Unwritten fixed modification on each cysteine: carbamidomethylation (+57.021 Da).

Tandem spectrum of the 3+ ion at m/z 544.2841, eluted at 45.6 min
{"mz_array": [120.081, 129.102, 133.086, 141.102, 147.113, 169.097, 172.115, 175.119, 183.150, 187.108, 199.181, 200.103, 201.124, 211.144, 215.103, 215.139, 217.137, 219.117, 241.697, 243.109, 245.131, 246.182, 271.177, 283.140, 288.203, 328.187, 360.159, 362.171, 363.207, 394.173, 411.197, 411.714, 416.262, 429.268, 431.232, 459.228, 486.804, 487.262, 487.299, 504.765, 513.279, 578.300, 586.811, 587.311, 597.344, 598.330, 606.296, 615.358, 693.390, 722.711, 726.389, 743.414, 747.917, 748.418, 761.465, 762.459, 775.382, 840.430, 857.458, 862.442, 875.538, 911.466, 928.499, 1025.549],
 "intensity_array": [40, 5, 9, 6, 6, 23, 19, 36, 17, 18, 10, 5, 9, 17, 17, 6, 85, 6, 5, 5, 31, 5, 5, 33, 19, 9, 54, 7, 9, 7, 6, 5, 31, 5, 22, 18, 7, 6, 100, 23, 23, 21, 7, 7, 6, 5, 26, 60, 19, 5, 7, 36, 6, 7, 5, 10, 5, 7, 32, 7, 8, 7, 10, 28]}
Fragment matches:
- 120.081: Imm-F
- 141.102: int(PA-CO)
- 169.097: int(PA)
- 175.119: y1
- 187.108: int(DV-CO)
- 200.103: int(QA)
- 215.103: int(DV)
- 217.137: a2
- 243.109: int(NQ)
- 245.131: b2
- 271.177: y2-NH3
- 283.140: int(PAN)
- 288.203: y2
- 328.187: int(LDV)
- 360.159: b3
- 362.171: int(DVF)
- 411.197: int(PANQ)
- 416.262: y3
- 431.232: a4
- 459.228: b4
- 487.299: y4
- 504.765: y9-NH3++
- 513.279: y9++
- 578.300: y10-NH3++
- 586.811: y10++
- 587.311: y10++ isotope
- 598.330: y5-NH3
- 606.296: b5
- 615.358: y5
- 726.389: y6-NH3
- 743.414: y6
- 840.430: y7-NH3
- 857.458: y7
- 911.466: y8-NH3
- 928.499: y8
- 1025.549: y9
Likeliest peptide: MLDVFPANQQAQIR - 0.99
Modifications: none
Molecular formula: C71H115N21O21S
Calculated monoisotopic mass: 1629.8297 Da
Intensity explained: 79%
Cleavages seen: 12 of 13
Source protein: Twitching motility protein (pilT, P74463)
Protein positions: 244-257
Organism: Synechocystis sp.
Precursor neutral mass: 1629.830 Da

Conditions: The sample comes from Synechocystis sp. PCC 6803 substr. GT-I. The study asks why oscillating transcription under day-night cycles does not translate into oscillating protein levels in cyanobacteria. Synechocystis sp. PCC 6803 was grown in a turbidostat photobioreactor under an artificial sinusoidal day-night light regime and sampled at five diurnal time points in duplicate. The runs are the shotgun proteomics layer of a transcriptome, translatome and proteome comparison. Recorded for this sample: strain: PCC 6803 substrain GT-I; material: cells; medium: BG-11; setting: turbidostat photobioreactor, artificial day-night light regime, 7% CO2. The protein sample was treated with trypsin for digestion. The mass spectrometer used was Q Exactive HF, with HCD as the fragmentation method.